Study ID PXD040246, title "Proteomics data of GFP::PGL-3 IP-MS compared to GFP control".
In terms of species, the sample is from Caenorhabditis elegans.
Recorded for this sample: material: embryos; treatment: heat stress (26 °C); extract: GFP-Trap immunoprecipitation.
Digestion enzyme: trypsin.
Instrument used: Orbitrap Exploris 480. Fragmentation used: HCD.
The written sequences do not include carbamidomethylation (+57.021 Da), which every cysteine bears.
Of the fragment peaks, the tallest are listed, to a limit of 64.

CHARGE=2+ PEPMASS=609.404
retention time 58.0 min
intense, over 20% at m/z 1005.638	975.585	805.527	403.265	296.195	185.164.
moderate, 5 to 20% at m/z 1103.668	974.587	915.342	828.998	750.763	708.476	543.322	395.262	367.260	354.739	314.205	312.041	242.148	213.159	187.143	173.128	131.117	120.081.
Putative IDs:
1. LVTVPPILLPR	probable, 90%
Chemical formula: C59H104N14O13; Monoisotopic mass: 1216.7907 Da; Explained intensity: 65%; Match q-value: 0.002; Protein: Rap-GAP domain-containing protein (hgap-1, V6CLC2); Location: 655-665; Organism: Caenorhabditis elegans; Measured neutral mass: 1216.793 Da; Residues the ladder does not order: L1-V2, P6-R11
Ion assignments: 185.164 a2; 213.159 b2; 296.195 b3-H2O; 314.205 b3; 354.739 y6²⁺; 395.262 b4-H2O; 403.265 y7²⁺; 708.476 y6; 805.527 y7; 1005.638 y9